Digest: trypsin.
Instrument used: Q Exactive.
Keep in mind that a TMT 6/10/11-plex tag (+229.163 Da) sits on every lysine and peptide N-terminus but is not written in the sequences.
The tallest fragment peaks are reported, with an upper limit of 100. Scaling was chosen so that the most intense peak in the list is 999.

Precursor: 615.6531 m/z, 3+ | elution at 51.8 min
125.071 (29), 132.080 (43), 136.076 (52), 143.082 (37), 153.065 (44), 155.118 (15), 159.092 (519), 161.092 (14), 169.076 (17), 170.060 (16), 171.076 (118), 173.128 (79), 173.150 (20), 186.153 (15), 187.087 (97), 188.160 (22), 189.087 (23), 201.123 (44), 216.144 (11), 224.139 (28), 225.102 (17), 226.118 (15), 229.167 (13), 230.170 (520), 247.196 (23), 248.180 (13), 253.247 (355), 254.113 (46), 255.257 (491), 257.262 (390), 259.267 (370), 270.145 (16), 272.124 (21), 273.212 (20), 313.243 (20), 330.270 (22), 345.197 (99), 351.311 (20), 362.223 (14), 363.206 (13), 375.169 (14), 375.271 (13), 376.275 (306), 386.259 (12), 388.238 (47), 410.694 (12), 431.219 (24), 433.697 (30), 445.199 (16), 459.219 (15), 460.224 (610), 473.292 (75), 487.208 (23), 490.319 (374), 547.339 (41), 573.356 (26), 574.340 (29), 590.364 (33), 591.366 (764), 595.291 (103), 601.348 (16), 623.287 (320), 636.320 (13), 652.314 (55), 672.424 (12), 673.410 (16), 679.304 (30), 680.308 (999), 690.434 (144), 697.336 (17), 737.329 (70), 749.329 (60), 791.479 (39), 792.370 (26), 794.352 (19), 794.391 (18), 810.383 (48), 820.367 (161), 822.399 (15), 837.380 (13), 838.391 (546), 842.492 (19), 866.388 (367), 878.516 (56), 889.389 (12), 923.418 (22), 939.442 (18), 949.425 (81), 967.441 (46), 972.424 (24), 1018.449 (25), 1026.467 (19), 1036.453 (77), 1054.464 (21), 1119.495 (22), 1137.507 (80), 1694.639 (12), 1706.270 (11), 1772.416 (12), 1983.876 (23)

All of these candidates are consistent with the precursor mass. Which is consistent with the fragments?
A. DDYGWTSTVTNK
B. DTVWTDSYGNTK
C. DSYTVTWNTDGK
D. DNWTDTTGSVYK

A fits best.

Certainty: secure
Assignments:
* 376.275 = y1+
* 490.319 = y2+
* 591.366 = y3+
* 690.434 = y4+
* 791.479 = y5+
* 878.516 = y6+
* 345.197 = b1+
* 460.224 = b2+
* 623.287 = b3+
* 680.308 = b4+
* 866.388 = b5+
* 967.441 = b6+
* 1054.464 = b7+
* 473.292 = y2-NH3+
* 573.356 = y3-H2O+
* 574.340 = y3-NH3+
* 672.424 = y4-H2O+
* 673.410 = y4-NH3+
* 949.425 = b6-H2O+
* 1036.453 = b7-H2O+
* 1137.507 = b8-H2O+
* 595.291 = a3+
* 652.314 = a4+
* 838.391 = a5+
* 939.442 = a6+
* 1026.467 = a7+
* 161.092 = internal TS-CO
* 171.076 = internal TS-H2O
* 173.128 = internal TV-CO
* 189.087 = internal TS
* 201.123 = internal TV
* 375.169 = internal WTS
* 136.076 = imm. Y
* 159.092 = imm. W
* 230.170 = whole tag